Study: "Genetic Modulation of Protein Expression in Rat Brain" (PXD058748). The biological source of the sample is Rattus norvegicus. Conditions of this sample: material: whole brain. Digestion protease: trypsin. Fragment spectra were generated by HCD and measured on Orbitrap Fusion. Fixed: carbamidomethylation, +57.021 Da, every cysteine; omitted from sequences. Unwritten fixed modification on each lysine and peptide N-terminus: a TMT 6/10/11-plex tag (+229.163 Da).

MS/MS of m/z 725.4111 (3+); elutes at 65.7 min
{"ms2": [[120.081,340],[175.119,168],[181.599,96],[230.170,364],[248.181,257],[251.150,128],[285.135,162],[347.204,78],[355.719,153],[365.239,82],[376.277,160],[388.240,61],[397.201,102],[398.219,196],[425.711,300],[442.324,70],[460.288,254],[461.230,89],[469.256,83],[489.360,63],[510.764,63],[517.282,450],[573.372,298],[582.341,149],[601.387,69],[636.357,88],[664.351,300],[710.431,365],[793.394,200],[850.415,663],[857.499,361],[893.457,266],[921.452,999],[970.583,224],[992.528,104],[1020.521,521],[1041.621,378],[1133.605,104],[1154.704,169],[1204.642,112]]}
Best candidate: GTEFEGAVIALFHLLATR
Reliability: 99%
Other candidates: none found
Modifications: only the fixed ones; Precursor mass error: +0.8 ppm; Intensity explained: 84%; Measured neutral mass: 2173.211 Da; Order taken from the database: G1-T2, A16-T17
Peaks accounted for:
* 175.119 = y1
* 347.204 = y3
* 460.288 = y4
* 573.372 = y5
* 710.431 = y6
* 355.719 = y6²⁺
* 857.499 = y7
* 970.583 = y8
* 1041.621 = y9
* 1154.704 = y10
* 388.240 = b2
* 517.282 = b3
* 664.351 = b4
* 793.394 = b5
* 850.415 = b6
* 921.452 = b7
* 1020.521 = b8
* 1133.605 = b9
* 1204.642 = b10
* 636.357 = a4
* 893.457 = a7
* 992.528 = a8
* 251.150 = internal-HL
* 285.135 = internal-FH
* 398.219 = internal-LFH
* 469.256 = internal-ALFH
* 120.081 = Imm-F
* 230.170 = cleaved tag